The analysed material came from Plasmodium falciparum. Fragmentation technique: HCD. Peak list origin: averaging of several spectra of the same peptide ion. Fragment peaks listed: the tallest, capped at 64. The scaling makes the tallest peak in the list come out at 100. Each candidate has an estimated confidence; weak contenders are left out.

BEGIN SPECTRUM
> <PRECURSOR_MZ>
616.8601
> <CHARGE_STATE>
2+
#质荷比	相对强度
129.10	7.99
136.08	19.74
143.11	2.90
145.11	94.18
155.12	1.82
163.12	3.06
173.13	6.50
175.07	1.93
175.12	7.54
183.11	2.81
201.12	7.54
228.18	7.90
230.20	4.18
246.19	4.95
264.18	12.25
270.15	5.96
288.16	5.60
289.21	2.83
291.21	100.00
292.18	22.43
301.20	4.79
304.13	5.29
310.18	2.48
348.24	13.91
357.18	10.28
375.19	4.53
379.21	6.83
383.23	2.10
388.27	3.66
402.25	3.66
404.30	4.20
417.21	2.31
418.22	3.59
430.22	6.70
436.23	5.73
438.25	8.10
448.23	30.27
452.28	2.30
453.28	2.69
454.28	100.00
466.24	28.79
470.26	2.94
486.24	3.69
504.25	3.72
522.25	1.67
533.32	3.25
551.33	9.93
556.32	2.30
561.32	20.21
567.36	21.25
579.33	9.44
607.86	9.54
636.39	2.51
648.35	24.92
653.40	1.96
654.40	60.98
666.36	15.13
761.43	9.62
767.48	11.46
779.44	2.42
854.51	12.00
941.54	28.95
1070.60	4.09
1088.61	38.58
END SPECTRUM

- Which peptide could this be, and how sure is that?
  (itraq4)-FSSISIYK(itraq4)
Conf.: confident, 99%

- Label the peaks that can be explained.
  [(291.21, "y1+"), (454.28, "y2+"), (145.11, "intact tag"), (654.40, "y4+"), (448.23, "b3-H2O+"), (941.54, "y7+"), (466.24, "b3+"), (648.35, "b5-H2O+"), (292.18, "b1+"), (567.36, "y3+"), (561.32, "b4-H2O+"), (136.08, "Imm-Y"), (666.36, "b5+"), (264.18, "a1+"), (854.51, "y6+"), (767.48, "y5+"), (551.33, "a4+"), (761.43, "b6-H2O+"), (607.86, "precursor-H2O++"), (579.33, "b4+"), (438.25, "a3+"), (201.12, "int(SI)"), (379.21, "b2+"), (173.13, "int(SI-CO)"), (270.15, "int(SSI-H2O)"), (288.16, "int(SSI)"), (375.19, "int(SSIS)"), (183.11, "int(SI-H2O)"), (636.39, "y4-H2O+"), (779.44, "b6+"), (175.07, "int(SS)")]

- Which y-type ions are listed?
  y1, y2, y3, y4, y5, y6 and y7.

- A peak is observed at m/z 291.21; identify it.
  m/z 291.21: y1+, the last residue (K), charge 1+.

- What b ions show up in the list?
  b1, b2, b3, b4, b5 and b6.